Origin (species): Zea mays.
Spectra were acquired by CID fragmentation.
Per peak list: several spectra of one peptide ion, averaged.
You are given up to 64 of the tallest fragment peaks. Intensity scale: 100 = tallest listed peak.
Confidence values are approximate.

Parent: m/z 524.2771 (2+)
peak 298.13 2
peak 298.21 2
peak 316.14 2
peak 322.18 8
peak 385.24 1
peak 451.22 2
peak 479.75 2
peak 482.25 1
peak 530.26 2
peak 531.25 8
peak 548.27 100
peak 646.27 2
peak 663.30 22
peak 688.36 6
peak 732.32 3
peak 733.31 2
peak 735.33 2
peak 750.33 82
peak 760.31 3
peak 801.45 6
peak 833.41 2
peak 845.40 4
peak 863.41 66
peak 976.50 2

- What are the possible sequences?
  ALLSDPEFR
Chance of being right: 99%

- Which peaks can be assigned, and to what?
  - int. LSD-H2O, 298.13
- b3, 298.21
- int. LSD, 316.14
- y2, 322.18
- b4, 385.24
- y3, 451.22
- y8-H2O^2+, 479.75
- b5-H2O, 482.25
- y4-H2O, 530.26
- y4-NH3, 531.25
- y4, 548.27
- y5-NH3, 646.27
- y5, 663.30
- y6-H2O, 732.32
- y6-H2O isotope, 733.31
- y6, 750.33
- y7-H2O, 845.40
- y7, 863.41
- y8, 976.50

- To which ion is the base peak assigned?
  The peak at m/z 548.27 is the ion y4, which here means the last 4 residues (PEFR), charge 1+.

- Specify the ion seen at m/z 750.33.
  It is y6 at m/z 750.33: the last 6 residues (SDPEFR), charge 1+.